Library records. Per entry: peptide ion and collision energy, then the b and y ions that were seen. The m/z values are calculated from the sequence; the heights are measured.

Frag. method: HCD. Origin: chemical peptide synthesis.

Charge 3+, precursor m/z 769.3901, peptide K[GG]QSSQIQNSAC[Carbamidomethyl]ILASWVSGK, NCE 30
147.113:1000 (y1)
204.134:1400 (y2)
291.166:4600 (y3)
371.204:1700 (b2)
390.235:1600 (y4)
393.709:600 (b6^2+)
457.738:500 (b7^2+)
458.236:1600 (b3)
514.760:600 (b8^2+)
545.268:1100 (b4)
558.276:1899 (b9^2+)
560.795:500 (y10^2+)
576.314:2200 (y5)
593.794:400 (b10^2+)
663.346:5200 (y6)
673.326:3899 (b5)
673.810:1000 (b11^2+)
730.352:600 (b12^2+)
734.383:6899 (y7)
760.880:600 (y14^2+)
786.410:4800 (b6)
847.467:10000 (y8)
914.469:3201 (b7)
960.551:4199 (y9)
1028.512:900 (b8)
1120.582:5298 (y10)
1186.581:1100 (b10)
1191.619:2400 (y11)
1278.651:1300 (y12)
1392.694:1200 (y13)

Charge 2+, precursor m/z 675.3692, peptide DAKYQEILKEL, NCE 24
132.102:200 (y1)
187.071:300 (b2)
261.145:1100 (y2)
315.166:800 (b3)
389.239:3701 (y3)
478.230:1200 (b4)
502.324:1700 (y4)
545.301:600 (b9^2+)
582.337:3201 (y9^2+)
606.288:900 (b5)
609.822:10000 (b10^2+)
615.408:700 (y5)
617.856:3999 (y10^2+)
735.331:900 (b6)
744.450:800 (y6)
848.415:2000 (b7)
872.509:800 (y7)
961.499:3501 (b8)
1035.572:1801 (y8)
1089.594:1400 (b9)
1163.667:100 (y9)

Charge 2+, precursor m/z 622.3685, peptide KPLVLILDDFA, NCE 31
226.155:400 (b2)
237.123:3301 (y2)
332.741:100 (b6^2+)
339.239:600 (b3)
352.150:300 (y3)
389.283:300 (b7^2+)
438.307:2200 (b4)
446.797:500 (b8^2+)
467.177:100 (y4)
504.310:700 (b9^2+)
551.392:2300 (b5)
580.261:300 (y5)
664.476:5601 (b6)
777.560:2100 (b7)
892.587:1400 (b8)
1007.614:10000 (b9)
1154.682:500 (b10)

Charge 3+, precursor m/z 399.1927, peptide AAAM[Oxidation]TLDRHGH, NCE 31
143.081:10000 (b2)
156.077:9248 (y1)
213.098:5269 (y2)
214.119:1075 (b3)
253.633:860 (y4^2+)
311.146:430 (y5^2+)
350.157:1505 (y3)
367.688:1936 (y6^2+)
418.212:6880 (y7^2+)
423.711:430 (b8^2+)
491.730:6558 (y8^2+)
492.240:3225 (b9^2+)
506.258:3010 (y4)
527.248:8174 (y9^2+)
562.767:3118 (y10^2+)
621.285:3872 (y5)
734.369:3225 (y6)
835.417:5698 (y7)
846.414:323 (b8)
982.452:215 (y8)

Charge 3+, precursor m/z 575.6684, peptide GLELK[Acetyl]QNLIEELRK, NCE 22
171.113:1899 (b2)
300.155:1100 (b3)
413.239:400 (b4)
507.801:400 (y8^2+)
571.830:2400 (y9^2+)
583.345:400 (b5)
656.883:4299 (y10^2+)
674.383:300 (y5)
713.425:6699 (y11^2+)
777.946:10000 (y12^2+)
787.467:200 (y6)

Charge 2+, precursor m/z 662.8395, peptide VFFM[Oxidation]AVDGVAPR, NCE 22
175.119:200 (y1)
247.144:2400 (b2)
272.172:3101 (y2)
343.209:4399 (y3)
394.213:1100 (b3)
442.277:200 (y4)
466.237:400 (y9^2+)
499.299:1600 (y5)
539.771:10000 (y10^2+)
541.248:1200 (b4)
612.285:1500 (b5)
613.305:1899 (y11^2+)
614.326:3301 (y6)
711.353:1400 (b6)
713.394:2300 (y7)
784.431:2800 (y8)
826.380:600 (b7)
883.402:500 (b8)
931.467:1801 (y9)
982.470:1600 (b9)
1053.507:1100 (b10)
1078.535:2100 (y10)

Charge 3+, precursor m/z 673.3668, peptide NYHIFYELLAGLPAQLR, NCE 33
175.119:700 (y1)
288.203:100 (y2)
292.679:2000 (y5^2+)
415.172:1000 (b3)
416.262:400 (y3)
484.219:500 (b7^2+)
487.299:700 (y4)
528.257:1200 (b4)
540.761:800 (b8^2+)
584.352:10000 (y5)
597.303:300 (b9^2+)
675.325:1000 (b5)
697.436:600 (y6)
754.457:4800 (y7)
825.494:3501 (y8)
838.388:700 (b6)
938.578:600 (y9)
967.431:3799 (b7)
1080.515:3301 (b8)
1193.599:500 (b9)
1264.636:200 (b10)
1321.658:500 (b11)

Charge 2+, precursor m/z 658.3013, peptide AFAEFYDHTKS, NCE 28
219.113:10000 (b2)
234.145:1010 (y2)
290.150:4243 (b3)
335.193:1010 (y3)
419.193:2122 (b4)
449.209:808 (y7^2+)
472.251:1718 (y4)
513.730:808 (y8^2+)
549.249:4646 (y9^2+)
566.261:606 (b5)
587.278:1616 (y5)
605.780:505 (b10^2+)
622.783:2222 (y10^2+)
729.324:202 (b6)
750.342:3232 (y6)
844.351:202 (b7)
897.410:5049 (y7)
981.410:404 (b8)
1026.453:3635 (y8)
1082.458:404 (b9)
1097.490:7070 (y9)
1244.558:202 (y10)

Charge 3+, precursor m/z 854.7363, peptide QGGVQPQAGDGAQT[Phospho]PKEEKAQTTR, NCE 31
175.119:300 (y1)
186.087:700 (b2)
243.109:1200 (b3)
342.177:3101 (b4)
470.236:1700 (b5)
505.273:300 (y4)
576.310:600 (y5)
594.323:1899 (y10^2+)
704.405:500 (y6)
784.377:200 (y13^2+)
812.888:2300 (y14^2+)
833.448:500 (y7)
870.402:500 (y15^2+)
898.912:2000 (y16^2+)
934.431:2400 (y17^2+)
962.490:500 (y8)
1046.987:10000 (y19^2+)
1187.638:2900 (y10)

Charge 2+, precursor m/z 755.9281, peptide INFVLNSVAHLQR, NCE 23
175.119:1875 (y1)
228.134:4500 (b2)
303.178:2125 (y2)
375.203:8252 (b3)
416.262:2500 (y3)
474.271:6123 (b4)
519.296:1375 (y9^2+)
553.320:4375 (y4)
568.830:2250 (y10^2+)
587.355:1625 (b5)
624.358:6123 (y5)
642.365:7627 (y11^2+)
699.386:3750 (y12^2+)
701.398:750 (b6)
723.426:2749 (y6)
788.430:625 (b7)
810.458:4375 (y7)
887.499:500 (b8)
924.501:9624 (y8)
958.536:375 (b9)
1037.585:10000 (y9)
1095.595:1375 (b10)
1136.653:2625 (y10)
1208.679:1000 (b11)
1283.722:1500 (y11)
1336.737:1125 (b12)

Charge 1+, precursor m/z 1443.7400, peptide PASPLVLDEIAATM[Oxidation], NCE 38
166.053:1400 (y1)
169.097:2800 (b2)
256.129:10000 (b3)
267.101:1700 (y2)
338.138:300 (y3)
353.182:1899 (b4)
466.266:6802 (b5)
565.334:3999 (b6)
678.419:1500 (b7)
793.445:1400 (b8)
922.488:800 (b9)
1035.572:200 (b10)

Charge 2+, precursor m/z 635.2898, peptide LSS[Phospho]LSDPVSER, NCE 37
175.119:1100 (y1)
201.123:700 (b2)
294.161:200 (y5^2+)
304.162:200 (y2)
368.122:200 (b3)
391.194:700 (y3)
490.262:400 (y4)
587.315:10000 (y5)
702.342:900 (y6)
789.374:2100 (y7)
902.458:400 (y8)

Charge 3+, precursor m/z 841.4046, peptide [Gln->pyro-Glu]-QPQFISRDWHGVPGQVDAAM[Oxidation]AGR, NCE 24
175.119:200 (y1)
337.151:300 (b3)
484.219:300 (b4)
521.250:200 (y5)
544.761:4299 (y11^2+)
592.287:700 (y6)
594.296:400 (y12^2+)
639.804:1801 (b10^2+)
668.315:6401 (b11^2+)
691.336:500 (y14^2+)
707.314:600 (y7)
717.849:10000 (b12^2+)
766.376:400 (b13^2+)
784.375:1400 (y15^2+)
794.886:300 (b14^2+)
806.383:700 (y8)
858.916:500 (b15^2+)
908.450:300 (b16^2+)
955.463:1400 (b8)
963.455:300 (y18^2+)
965.963:400 (b17^2+)
991.463:500 (y10)
1088.515:7300 (y11)
1141.542:800 (b9)
1187.584:300 (y12)
1244.605:800 (y13)
1278.601:400 (b10)
1434.691:1200 (b12)